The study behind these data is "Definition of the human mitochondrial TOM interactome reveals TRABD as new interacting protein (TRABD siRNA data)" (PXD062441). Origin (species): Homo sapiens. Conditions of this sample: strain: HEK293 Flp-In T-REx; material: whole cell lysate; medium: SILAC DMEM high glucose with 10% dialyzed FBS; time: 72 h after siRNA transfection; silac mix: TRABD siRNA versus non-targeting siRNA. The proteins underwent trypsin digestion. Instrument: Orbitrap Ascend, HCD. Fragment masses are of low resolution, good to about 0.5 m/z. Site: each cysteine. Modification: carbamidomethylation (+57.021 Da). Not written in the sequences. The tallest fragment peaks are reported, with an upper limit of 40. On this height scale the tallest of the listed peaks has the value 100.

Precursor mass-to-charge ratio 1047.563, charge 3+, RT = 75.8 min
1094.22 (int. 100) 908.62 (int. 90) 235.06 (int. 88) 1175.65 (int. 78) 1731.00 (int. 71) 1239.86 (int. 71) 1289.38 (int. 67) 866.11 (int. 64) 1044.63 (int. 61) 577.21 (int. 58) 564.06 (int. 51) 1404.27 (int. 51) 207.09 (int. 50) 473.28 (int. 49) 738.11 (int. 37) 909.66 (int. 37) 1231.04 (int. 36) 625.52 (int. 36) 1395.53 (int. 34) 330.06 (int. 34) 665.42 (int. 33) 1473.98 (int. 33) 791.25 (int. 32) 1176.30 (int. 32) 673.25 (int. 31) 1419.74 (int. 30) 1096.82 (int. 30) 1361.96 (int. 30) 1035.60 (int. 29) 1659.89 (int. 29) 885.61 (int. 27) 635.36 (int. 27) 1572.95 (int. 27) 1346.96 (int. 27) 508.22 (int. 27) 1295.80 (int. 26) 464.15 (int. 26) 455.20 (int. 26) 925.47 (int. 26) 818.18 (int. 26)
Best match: YAVDDVQYVDEIASVLTSQK[Label:13C(6)15N(2)]PSVLLTLR[Label:13C(6)15N(4)] - 99%
Modified residues: a heavy SILAC label on K20 and a heavy SILAC label on R28
Calculated mass: 3139.6772 Da
Intensity explained: 66%
Organism: Homo sapiens
Observed mass: 3139.667 Da
Order taken from the database: Y1-A2, V9-I12, L16-Q19, P21-V23, L24-R28
Labelled peaks: 207.09 = a2+, 235.06 = b2+, 455.20 = y8++, 564.06 = b5+, 625.52 = y5+, 635.36 = a6+, 791.25 = b7+, 866.11 = y16++, 908.62 = y8+, 909.66 = y8+ isotope, 1035.60 = y19-H2O++ or b9-H2O+, 1044.63 = y9+, 1094.22 = y20++, 1175.65 = y21++, 1239.86 = y22++, 1289.38 = y23++, 1346.96 = y24++, 1404.27 = y25++, 1473.98 = y13+, 1572.95 = y14+, 1659.89 = y15+, 1731.00 = y16+